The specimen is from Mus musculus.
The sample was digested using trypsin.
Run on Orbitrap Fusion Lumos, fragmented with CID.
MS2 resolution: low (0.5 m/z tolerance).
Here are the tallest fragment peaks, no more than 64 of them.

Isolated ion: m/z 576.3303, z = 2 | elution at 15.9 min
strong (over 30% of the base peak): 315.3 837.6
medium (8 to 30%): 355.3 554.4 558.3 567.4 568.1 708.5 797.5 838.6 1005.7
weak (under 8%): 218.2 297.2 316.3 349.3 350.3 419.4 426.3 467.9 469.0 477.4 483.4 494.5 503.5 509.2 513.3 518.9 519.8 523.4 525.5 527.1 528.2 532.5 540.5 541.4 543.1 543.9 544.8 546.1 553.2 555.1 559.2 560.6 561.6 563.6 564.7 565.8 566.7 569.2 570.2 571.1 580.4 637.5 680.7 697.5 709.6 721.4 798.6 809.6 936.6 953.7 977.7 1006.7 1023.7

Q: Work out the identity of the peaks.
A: y(2) 218.2; y(3) 315.3; y(8) 797.5; y(9)^2+ 477.4; b(3) 355.3; b(5) 580.4; b(6) 637.5; b(7) 708.5; b(8) 837.6; b(10) 1005.7; y(3)-H2O 297.2; y(4)-H2O 426.3; y(6)-H2O 554.4; a(8) 809.6; a(10) 977.7; parent-H2O^2+ 567.4; b(7) M+1 709.6; y(8) M+1 798.6; b(8) M+1 838.6; b(10) M+1 1006.7

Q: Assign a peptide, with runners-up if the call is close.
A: VVRPQGAEPAK (0.99)

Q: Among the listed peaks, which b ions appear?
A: b3, b5, b6, b7, b8 and b10.

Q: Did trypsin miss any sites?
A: Count: 0.

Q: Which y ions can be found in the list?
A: y2, y3, y8 and y9.

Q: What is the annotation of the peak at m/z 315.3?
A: Peak at m/z 315.3, assigned y(3): the last 3 residues (PAK), charge 1+.